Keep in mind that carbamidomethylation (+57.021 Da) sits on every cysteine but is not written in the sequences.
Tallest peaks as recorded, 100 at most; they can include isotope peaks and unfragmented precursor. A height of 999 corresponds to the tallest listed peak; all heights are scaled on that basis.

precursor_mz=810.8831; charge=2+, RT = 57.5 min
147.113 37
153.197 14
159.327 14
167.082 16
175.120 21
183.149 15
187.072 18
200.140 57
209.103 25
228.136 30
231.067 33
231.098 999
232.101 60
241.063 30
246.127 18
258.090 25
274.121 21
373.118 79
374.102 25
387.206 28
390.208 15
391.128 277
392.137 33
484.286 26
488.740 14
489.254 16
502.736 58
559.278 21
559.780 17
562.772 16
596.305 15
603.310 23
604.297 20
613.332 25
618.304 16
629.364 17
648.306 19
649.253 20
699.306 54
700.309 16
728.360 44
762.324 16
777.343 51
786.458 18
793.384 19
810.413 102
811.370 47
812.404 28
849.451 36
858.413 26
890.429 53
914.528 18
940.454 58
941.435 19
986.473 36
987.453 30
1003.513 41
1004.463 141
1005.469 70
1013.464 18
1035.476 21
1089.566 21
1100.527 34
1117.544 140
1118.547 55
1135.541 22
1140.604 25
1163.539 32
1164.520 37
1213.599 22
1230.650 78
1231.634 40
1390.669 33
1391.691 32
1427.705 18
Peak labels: 231.098 = y2 +PD | 391.128 = y3 +C | 228.136 = b2 +NL | 484.286 = b4 +KQ | 613.332 = b5 +E | 728.360 = b6 +D | 1004.463 = b8 +FE | 502.736 = b8++ | 1117.544 = b9 +L | 559.278 = b9++ | 1230.650 = b10 +L | 1390.669 = b11 +C | 373.118 = y3-H2O | 596.305 = b5-NH3 | 858.413 = b7-NH3 | 986.473 = b8-H2O | 987.453 = b8-NH3 | 1100.527 = b9-NH3 | 1213.599 = b10-NH3 | 200.140 = a2 | 246.127 = int LC-CO | 258.090 = int CP | 274.121 = int LC | 387.206 = int LLC | 232.101 = y2 M+1 | 559.780 = b9++ M+1 | 1005.469 = b8 M+1 | 1118.547 = b9 M+1
Match: NLKQEDFELLCPD
Conf.: 99%
PTMs: only the fixed ones
Intensity explained: 66%
Bond coverage: 8 of 12
Measured neutral mass: 1619.752 Da
Order not fixed by the main ion series: N1-L2, K3-Q4, F7-E8, P12-D13

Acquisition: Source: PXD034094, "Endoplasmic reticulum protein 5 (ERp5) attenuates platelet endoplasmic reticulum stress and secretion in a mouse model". Organism of origin: Mus musculus. Sample conditions: genotype: wild type; material: platelet releasate; treatment: thrombin 0.5 U/ml; time: 5 min; sex: male. Cleavage enzyme: trypsin. MS2 spectra: HCD, acquired on Q Exactive HF.